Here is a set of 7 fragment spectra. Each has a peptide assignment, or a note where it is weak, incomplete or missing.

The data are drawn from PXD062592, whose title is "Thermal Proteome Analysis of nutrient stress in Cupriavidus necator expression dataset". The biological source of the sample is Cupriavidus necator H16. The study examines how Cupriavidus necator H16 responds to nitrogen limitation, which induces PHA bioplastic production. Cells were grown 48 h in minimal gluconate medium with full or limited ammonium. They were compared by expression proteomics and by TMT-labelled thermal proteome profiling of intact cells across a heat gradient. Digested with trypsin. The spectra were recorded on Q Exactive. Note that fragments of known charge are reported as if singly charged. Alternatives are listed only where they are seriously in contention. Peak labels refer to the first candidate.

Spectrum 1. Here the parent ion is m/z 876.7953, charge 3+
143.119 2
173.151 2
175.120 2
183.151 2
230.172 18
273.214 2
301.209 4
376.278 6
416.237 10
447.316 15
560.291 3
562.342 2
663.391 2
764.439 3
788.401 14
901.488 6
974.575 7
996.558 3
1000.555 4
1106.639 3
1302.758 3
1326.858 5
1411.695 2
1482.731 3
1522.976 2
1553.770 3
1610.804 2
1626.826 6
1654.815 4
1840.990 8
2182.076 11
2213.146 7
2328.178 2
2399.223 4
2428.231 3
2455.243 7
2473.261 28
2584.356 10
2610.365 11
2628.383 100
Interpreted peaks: no ion series assigned
Peptide call: not identified

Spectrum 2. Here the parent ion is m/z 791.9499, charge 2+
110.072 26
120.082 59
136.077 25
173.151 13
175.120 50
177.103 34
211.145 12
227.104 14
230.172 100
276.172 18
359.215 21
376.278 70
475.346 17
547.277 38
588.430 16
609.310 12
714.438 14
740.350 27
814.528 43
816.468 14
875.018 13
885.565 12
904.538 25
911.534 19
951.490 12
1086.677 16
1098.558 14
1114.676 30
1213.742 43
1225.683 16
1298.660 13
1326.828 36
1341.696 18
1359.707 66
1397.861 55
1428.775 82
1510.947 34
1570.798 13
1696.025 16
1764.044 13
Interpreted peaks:
175.120  y1
359.215  b1
609.310  b3
740.350  b4
120.082  Imm-F
136.077  Imm-Y
230.172  tag ion
Peptide call: (+229.16)-ESYMPLFVVLR
Confidence: 50%
Alternatives: something unlisted (50%)

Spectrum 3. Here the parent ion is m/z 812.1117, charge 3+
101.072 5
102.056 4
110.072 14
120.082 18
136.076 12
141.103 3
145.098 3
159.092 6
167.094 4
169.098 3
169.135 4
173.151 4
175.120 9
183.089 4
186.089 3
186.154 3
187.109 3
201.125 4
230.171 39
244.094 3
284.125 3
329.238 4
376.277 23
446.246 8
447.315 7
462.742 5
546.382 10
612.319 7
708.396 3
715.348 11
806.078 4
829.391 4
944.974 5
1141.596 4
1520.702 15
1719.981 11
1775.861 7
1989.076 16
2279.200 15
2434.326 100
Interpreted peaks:
376.277  y1
447.315  y2
546.382  y3
1719.981  y16
1989.076  y19
446.246  b2
715.348  b5
829.391  b7
1520.702  b14
1775.861  b17
2434.326  precursor
284.125  int(EPG)
102.056  Imm-E
230.171  tag ion
Peptide call: (+229.16)-SEPGDGGPIATTADLAALVAK(+229.16) plus a sodium ion in place of a proton (+21.982 Da), site not determined
Confidence: 40%
Alternatives: something unlisted (60%)

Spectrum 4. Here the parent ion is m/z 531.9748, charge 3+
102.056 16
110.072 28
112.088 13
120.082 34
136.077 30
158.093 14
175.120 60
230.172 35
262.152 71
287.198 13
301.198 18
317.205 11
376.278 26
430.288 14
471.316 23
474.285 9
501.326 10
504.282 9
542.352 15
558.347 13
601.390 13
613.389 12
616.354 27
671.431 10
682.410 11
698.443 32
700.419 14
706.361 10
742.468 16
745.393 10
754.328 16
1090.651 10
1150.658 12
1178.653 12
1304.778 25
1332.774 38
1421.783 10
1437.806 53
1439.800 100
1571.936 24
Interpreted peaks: no ion series assigned
Peptide call: unidentified

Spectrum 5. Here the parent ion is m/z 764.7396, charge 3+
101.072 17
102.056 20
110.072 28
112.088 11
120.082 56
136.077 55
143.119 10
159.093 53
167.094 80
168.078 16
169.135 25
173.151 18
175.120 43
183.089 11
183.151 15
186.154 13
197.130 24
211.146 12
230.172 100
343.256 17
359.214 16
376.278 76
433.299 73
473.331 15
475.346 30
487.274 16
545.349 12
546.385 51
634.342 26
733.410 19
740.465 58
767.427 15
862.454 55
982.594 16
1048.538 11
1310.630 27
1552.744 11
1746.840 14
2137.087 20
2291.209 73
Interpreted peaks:
376.278  y1
433.299  y2
546.385  y3
740.465  y4
982.594  y6
359.214  b1
487.274  b2
634.342  b3
733.410  b4
862.454  b5
1048.538  b6
1310.630  b8
1746.840  b11
101.072  Imm-Q
102.056  Imm-E
110.072  Imm-H
120.082  Imm-F
159.093  Imm-W
230.172  tag ion
Peptide call: (+229.16)-EQFVEWFDLEH(+57.02)LGK(+229.16)
Confidence: 90%
Explained intensity: 58%; Bonds covered: 11 of 13; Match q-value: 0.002; Protein match: Glutamate--tRNA ligase (gltX, Q0K926); Order not shown by the fragments: F7-D8, L9-E10

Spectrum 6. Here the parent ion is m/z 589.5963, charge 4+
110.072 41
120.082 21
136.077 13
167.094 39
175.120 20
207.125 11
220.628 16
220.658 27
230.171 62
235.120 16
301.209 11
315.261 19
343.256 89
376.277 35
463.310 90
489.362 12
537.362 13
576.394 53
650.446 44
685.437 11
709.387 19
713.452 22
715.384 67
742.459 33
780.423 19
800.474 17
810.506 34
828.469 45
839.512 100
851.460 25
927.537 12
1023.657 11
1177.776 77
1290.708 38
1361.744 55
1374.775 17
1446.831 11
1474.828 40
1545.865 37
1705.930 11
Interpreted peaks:
376.277  y1
463.310  y2
576.394  y3
713.452  y4
810.506  y5
1374.775  y10
1705.930  y13
343.256  b1
537.362  b3
650.446  b4
1290.708  b9
1361.744  b10
1474.828  b11
1545.865  b12
315.261  a1
1446.831  a11
207.125  int(PH-CO)
235.120  int(PH)
110.072  Imm-H
136.077  Imm-Y
230.171  tag ion
Peptide call: (+229.16)-LPPLPYAH(+57.02)DALAPHISK(+229.16)
Confidence: 70%
Alternatives: something unlisted (30%)

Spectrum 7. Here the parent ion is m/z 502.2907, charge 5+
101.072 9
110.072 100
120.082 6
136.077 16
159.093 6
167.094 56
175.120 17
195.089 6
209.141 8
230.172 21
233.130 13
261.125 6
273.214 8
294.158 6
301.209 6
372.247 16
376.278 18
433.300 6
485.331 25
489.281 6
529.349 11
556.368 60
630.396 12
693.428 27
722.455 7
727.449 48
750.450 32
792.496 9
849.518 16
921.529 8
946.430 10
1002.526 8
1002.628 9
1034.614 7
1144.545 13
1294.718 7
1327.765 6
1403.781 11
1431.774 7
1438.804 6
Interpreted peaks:
175.120  y1
529.349  y4
630.396  y5
727.449  y6
921.529  y7
1034.614  y8
1327.765  y11
301.209  b1
372.247  b2
485.331  b3
556.368  b4
693.428  b5
792.496  b6
1438.804  y12-NH3
273.214  a1
167.094  int(GH-CO)
195.089  int(GH)
233.130  int(PY-CO)
261.125  int(PY)
294.158  int(GHV)
101.072  Imm-Q
110.072  Imm-H
136.077  Imm-Y
230.172  tag ion
Peptide call: (+229.16)-AALAHVPYQGHVLH(+57.02)PTIQLR
Confidence: 75%
Alternatives: something unlisted (25%)